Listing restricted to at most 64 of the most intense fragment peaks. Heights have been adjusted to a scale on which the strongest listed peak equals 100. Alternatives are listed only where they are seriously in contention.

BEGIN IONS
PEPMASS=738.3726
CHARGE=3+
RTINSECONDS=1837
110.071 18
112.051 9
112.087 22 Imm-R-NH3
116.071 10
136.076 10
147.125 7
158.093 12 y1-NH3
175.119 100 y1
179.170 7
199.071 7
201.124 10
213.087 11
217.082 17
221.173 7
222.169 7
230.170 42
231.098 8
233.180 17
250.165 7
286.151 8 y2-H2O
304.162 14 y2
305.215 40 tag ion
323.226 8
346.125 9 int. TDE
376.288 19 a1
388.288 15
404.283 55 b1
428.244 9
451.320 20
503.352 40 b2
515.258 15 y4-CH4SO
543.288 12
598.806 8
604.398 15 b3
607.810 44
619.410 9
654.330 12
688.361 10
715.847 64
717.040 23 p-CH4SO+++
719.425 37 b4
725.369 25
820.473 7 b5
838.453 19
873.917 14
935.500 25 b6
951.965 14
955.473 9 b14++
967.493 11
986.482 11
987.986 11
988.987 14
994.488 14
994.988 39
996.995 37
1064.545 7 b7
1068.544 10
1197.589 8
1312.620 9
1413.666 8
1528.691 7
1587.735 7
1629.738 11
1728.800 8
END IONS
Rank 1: [+304.2071]-VVTDTDETELARQM[+15.9949]ER
Chance of being right: 99%
Could also be: -
Calculated monoisotopic mass: 2212.0966 Da; Error: -0.3 ppm; Share of listed intensity explained: 40%; Cleavages seen: 9 of 15; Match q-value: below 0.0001; Source protein: Eukaryotic translation initiation factor 2 subunit 1 (EIF2S1, P05198); Precursor neutral mass: 2212.096 Da

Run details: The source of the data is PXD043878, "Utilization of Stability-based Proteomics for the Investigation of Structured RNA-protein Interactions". Sample source (organism): Homo sapiens. Experimental condition: strain: LNCaP; material: nuclear lysate. The proteins were cleaved with trypsin. Tandem mass spectra were obtained on Orbitrap Exploris 480 by means of HCD fragmentation.